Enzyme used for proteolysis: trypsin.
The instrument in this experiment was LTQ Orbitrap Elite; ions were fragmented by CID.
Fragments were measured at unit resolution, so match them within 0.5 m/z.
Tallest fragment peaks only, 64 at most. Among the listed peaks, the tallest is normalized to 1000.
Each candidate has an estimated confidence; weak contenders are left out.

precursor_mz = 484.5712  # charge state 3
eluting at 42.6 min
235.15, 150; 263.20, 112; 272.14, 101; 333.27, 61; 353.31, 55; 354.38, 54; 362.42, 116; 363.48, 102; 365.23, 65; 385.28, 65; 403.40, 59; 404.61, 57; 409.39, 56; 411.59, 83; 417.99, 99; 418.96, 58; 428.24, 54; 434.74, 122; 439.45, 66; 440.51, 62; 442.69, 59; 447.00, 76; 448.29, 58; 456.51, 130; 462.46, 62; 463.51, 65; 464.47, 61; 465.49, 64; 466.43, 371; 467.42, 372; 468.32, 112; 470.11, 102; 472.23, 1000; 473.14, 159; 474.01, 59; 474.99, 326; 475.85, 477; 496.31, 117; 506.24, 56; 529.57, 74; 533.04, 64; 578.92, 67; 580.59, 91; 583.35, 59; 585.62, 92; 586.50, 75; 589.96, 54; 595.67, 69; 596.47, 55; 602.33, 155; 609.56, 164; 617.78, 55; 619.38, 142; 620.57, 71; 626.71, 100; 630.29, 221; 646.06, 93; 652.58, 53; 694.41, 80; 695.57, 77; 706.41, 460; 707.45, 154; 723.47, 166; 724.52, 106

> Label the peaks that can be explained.
333.27	y_3+
362.42	y_6++
467.42	y_8-H2O++
496.31	y_4+
609.56	y_5+
626.71	y_11++
630.29	b_6+
723.47	y_6+

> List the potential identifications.
AQEGDEVNLYVSK
Estimated probability: 0.98

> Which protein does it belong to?
non-specific serine/threonine protein kinase (pknB, A0A9P3WRT1), residues 530 to 542 (other genes whose proteins hold it: 3).

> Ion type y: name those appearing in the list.
y3, y4, y5, y6 and y11.

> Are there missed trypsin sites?
There are none.

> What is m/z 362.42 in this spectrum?
m/z 362.42 is due to y_6++, that is, the last 6 residues (NLYVSK), charge 2+.